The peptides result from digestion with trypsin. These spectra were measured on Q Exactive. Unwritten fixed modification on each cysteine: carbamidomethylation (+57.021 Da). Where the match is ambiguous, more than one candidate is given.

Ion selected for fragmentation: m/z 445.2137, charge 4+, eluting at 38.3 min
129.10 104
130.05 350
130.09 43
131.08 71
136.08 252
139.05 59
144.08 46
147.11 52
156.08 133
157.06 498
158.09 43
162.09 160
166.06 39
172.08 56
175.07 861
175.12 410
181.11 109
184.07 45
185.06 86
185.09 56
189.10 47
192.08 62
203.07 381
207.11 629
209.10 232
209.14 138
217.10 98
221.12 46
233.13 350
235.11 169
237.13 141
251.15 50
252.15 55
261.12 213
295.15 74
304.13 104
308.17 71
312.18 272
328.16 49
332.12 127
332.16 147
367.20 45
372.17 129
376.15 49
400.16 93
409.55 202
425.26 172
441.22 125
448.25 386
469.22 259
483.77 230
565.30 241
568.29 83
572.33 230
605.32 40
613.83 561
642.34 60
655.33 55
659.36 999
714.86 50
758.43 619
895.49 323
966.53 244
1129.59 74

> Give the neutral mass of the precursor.
1776.826 Da. Working: subtract the proton mass 1.00728 from the m/z, then multiply by 4.

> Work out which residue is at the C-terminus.
Arginine, R.

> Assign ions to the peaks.
y1 +R 175.12 | y2 +H 312.18 | y3 +L 425.26 | y4 +F 572.33 | y5 +S 659.36 | y6 +V 758.43 | y7 +H 895.49 | y7^2+ 448.25 | y8 +A 966.53 | y8^2+ 483.77 | y9 +Y 1129.59 | y9^2+ 565.30 | y10^2+ +P 613.83 | y10^3+ 409.55 | y12^2+ +SD 714.86 | b2 +DS 203.07 | y1-17 158.09 | y2-17 295.15 | y5-17 642.34 | b2-18 185.06 | b3-18 332.12 | a2 175.07 | internal-AH-28 181.11 | internal-SF-28 207.11 | internal-AH 209.10 | internal-HV-28 209.14 | internal-SF-18 217.10 | internal-PY-28 233.13 | internal-SF 235.11 | internal-HV 237.13 | internal-LH 251.15 | internal-PY 261.12 | internal-AHV 308.17 | internal-PYA 332.16 | internal-YAH 372.17 | internal-DPY 376.15 | internal-PYAH 469.22 | internal-PYAHV 568.29 | immonium Y 136.08

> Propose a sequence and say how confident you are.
{"DSFSDPYAHVSFLHR": "firm"}

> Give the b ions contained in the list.
b2.